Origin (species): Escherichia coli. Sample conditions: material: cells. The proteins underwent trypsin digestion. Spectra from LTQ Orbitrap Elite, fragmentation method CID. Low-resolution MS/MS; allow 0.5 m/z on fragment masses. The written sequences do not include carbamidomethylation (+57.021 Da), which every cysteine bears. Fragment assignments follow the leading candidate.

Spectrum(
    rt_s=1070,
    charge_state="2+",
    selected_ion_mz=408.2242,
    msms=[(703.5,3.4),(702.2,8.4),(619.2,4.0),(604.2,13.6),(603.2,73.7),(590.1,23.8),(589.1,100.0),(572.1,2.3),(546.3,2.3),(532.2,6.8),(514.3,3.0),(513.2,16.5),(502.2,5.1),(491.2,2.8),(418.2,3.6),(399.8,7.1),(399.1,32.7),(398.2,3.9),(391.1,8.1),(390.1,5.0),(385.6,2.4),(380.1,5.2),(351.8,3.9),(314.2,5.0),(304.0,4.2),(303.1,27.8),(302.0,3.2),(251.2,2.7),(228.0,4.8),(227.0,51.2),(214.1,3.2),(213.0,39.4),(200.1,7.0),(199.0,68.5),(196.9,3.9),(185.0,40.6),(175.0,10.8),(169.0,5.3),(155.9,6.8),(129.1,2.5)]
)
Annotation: y1 +R = 175.0 | y2 +Q = 303.1 | y3 +D = 418.2 | y4 +N = 532.2 | y5 +G = 589.1 | y6 +L = 702.2 | b2 +LL = 227.0 | b4 +GN = 398.2 | b5 +D = 513.2 | y5-NH3 = 572.1 | b4-H2O = 380.1 | a2 = 199.0 | parent-H2O^2+ = 399.1 | b5 isotope = 514.3 | y5 isotope = 590.1
Match: LLGNDQR, 0.99
Molecular formula: C33H58N12O12; Theoretical neutral mass: 814.4297 Da; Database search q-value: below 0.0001; Species: Escherichia coli; Observed mass: 814.434 Da